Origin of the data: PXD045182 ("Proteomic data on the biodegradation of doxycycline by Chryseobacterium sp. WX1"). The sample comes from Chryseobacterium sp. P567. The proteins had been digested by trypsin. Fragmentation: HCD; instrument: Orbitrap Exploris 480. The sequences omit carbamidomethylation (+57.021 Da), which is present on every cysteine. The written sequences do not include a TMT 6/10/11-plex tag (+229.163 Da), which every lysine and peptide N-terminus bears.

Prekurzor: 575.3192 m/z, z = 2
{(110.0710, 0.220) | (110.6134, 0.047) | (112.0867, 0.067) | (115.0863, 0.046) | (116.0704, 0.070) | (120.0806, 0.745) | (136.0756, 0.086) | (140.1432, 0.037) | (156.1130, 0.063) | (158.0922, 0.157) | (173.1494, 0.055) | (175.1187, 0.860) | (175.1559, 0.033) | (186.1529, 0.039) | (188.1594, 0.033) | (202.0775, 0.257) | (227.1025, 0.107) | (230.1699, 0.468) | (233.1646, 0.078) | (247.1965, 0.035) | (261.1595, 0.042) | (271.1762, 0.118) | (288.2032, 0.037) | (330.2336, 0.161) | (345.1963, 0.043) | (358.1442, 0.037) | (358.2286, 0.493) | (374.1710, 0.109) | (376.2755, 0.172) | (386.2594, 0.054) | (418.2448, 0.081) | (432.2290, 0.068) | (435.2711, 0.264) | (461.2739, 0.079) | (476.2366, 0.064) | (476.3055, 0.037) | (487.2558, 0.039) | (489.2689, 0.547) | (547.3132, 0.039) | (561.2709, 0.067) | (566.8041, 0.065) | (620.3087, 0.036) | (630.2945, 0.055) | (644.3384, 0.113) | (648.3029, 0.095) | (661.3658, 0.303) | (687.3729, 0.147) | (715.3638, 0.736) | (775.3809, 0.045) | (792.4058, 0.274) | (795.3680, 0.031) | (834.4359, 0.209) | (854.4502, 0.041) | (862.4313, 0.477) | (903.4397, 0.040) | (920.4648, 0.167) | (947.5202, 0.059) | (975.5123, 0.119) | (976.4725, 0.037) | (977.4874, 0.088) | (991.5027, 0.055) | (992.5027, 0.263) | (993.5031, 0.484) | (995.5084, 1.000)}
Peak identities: [(175.1187, "y1"), (288.2032, "y2"), (435.2711, "y3"), (661.3658, "y5"), (792.4058, "y6"), (358.2286, "b1"), (489.2689, "b2"), (715.3638, "b4"), (862.4313, "b5"), (975.5123, "b6"), (158.0922, "y1-NH3"), (271.1762, "y2-NH3"), (418.2448, "y3-NH3"), (644.3384, "y5-NH3"), (775.3809, "y6-NH3"), (330.2336, "a1"), (461.2739, "a2"), (687.3729, "a4"), (834.4359, "a5"), (947.5202, "a6"), (566.8041, "parent-NH3^2"), (227.1025, "internal-PE"), (233.1646, "internal-FL-CO"), (261.1595, "internal-FL"), (358.1442, "internal-MPE"), (374.1710, "internal-PEF"), (487.2558, "internal-PEFL"), (112.0867, "imm R-NH3"), (120.0806, "imm F"), (230.1699, "tag ion")]
Best hit: QMPEFLR (prob. 98%)
Modifications: only the fixed ones
Chemical formula: C49[13C]4H85N12[15N]O13S
Theoretical neutral mass: 1148.6215 Da
Intensity explained: 64%
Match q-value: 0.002
Precursor neutral mass: 1148.624 Da
Order taken from the database: P3-E4